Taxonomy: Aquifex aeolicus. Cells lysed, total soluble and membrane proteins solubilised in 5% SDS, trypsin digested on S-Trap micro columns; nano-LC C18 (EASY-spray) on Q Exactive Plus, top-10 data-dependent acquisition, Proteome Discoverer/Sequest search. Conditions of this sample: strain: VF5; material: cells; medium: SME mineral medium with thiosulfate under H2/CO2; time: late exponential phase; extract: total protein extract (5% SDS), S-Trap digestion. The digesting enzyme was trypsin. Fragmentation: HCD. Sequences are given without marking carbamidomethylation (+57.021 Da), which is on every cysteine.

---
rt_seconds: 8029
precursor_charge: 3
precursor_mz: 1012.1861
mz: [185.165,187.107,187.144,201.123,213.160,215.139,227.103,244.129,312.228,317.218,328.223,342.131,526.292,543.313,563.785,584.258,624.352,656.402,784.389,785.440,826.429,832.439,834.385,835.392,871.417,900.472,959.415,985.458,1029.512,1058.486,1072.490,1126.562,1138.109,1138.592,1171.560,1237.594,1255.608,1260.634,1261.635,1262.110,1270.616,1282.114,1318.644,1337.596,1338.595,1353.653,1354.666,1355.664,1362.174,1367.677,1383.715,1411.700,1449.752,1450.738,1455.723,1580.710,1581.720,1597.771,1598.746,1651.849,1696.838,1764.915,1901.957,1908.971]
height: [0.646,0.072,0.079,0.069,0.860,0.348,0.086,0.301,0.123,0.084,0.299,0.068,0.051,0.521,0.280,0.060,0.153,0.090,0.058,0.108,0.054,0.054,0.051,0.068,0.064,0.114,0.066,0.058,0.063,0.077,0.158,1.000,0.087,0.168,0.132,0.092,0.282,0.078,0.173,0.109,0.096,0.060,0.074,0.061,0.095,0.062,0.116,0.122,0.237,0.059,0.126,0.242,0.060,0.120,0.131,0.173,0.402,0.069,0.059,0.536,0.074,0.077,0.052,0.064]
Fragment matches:
| m/z | ion |
|---|---|
| 317.218 | y3 |
| 543.313 | y5 |
| 656.402 | y6 |
| 785.440 | y7 |
| 900.472 | y8 |
| 1029.512 | y9 |
| 1126.562 | y10 |
| 563.785 | y10++ |
| 1255.608 | y11 |
| 1354.666 | y12 |
| 1455.723 | y13 |
| 1651.849 | y15 |
| 826.429 | y15++ |
| 1764.915 | y16 |
| 1901.957 | y17 |
| 1138.109 | y20++ |
| 1261.635 | y22++ |
| 1318.644 | y23++ |
| 1362.174 | y24++ |
| 1411.700 | y25++ |
| 213.160 | b2 |
| 312.228 | b3 |
| 1270.616 | b11 |
| 1383.715 | b12 |
| 1908.971 | b17 |
| 526.292 | y5-NH3 |
| 1237.594 | y11-H2O |
| 1353.653 | y24-NH3++ |
| 832.439 | b15-NH3++ |
| 185.165 | a2 |
| 187.107 | int VS |
| 201.123 | int VT |
| 227.103 | int EP |
| 342.131 | int PED |
| 584.258 | int PEDEL |
| 624.352 | int PLYHL |
| 1355.664 | y12 isotope |
Ranking: {"LVVSNSCPLYHLPVTVEPEDELPEGLK": "99%"}
Modifications: only the fixed ones; Elemental formula: C136H216N32O44S; Theoretical neutral mass: 3033.5369 Da; Matched intensity: 68%; Bond coverage: 18 of 26; Protein: 5-methyltetrahydropteroyltriglutamate--homocysteine methyltransferase (metE, O67606); Observed mass: 3033.536 Da; Specificity: one end was not made by the enzyme; Stretches of unproven order: L1-V2, S6-C7, P8-Y10, P13-V14, P23-E24, G25-K27